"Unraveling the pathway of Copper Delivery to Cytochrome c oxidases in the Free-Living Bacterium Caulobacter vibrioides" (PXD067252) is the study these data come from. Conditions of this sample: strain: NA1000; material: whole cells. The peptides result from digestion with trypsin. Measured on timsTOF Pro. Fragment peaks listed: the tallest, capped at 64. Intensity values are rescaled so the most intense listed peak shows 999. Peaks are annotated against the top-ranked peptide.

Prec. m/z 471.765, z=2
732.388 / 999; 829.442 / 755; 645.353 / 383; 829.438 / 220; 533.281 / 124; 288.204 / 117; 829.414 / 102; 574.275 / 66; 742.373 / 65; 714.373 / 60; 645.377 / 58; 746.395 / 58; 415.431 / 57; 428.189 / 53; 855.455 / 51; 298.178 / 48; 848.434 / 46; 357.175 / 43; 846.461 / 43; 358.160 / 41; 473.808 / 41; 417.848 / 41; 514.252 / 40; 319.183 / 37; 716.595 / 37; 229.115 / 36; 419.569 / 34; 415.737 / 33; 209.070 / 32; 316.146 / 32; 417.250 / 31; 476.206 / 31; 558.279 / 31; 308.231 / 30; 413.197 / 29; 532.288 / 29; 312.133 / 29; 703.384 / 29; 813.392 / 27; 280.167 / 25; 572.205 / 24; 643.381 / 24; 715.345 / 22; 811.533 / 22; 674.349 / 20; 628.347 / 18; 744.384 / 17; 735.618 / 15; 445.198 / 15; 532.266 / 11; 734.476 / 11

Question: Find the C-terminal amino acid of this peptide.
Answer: Arginine, symbol R.

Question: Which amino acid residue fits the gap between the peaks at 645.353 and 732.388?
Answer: The observed gap, 87.035, agrees with the residue mass of serine (S), 87.032.

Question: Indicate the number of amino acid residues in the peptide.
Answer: Residues: 8.

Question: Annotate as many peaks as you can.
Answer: b3-H2O = 280.167, y2 = 288.204, b3 = 298.178, int(LDE) = 358.160, y3 = 417.250, y4-H2O = 514.252, y4 = 532.266, y5 = 645.353, y6-H2O = 714.373, y6 = 732.388, y7 = 829.442

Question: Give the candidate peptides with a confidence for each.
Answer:
* LPSLDELR [confident, 99%]